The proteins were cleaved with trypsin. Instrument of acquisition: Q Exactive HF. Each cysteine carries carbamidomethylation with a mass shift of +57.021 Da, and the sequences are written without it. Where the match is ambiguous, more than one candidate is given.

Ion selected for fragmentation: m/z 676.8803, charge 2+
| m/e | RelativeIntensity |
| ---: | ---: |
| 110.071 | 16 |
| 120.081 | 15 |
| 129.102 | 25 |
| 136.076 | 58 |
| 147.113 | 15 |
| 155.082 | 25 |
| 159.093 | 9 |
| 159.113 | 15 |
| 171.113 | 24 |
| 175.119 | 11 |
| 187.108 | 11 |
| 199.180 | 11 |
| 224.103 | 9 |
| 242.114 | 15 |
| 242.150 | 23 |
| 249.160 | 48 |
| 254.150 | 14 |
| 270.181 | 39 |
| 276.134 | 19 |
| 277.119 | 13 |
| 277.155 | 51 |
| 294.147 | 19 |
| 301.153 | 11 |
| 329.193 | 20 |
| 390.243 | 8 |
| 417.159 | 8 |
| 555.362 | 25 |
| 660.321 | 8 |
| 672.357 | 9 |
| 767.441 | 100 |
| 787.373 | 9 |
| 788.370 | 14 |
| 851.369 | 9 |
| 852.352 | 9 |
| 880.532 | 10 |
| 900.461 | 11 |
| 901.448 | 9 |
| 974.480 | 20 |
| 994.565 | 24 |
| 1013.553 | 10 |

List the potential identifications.
ATSVNIPDLLPGR (confidence 0.99)

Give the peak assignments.
b2-H2O 155.08
y1 175.12
b3-H2O 242.11
int. SVN 301.15
y3 329.19
y5 555.36
y7 767.44
y8 880.53
y9 994.57

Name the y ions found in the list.
y1, y3, y5, y7, y8 and y9.

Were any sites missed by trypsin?
No missed cleavages.

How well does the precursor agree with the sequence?
With a calculated m/z of 676.8803, the error comes to +0.1 ppm.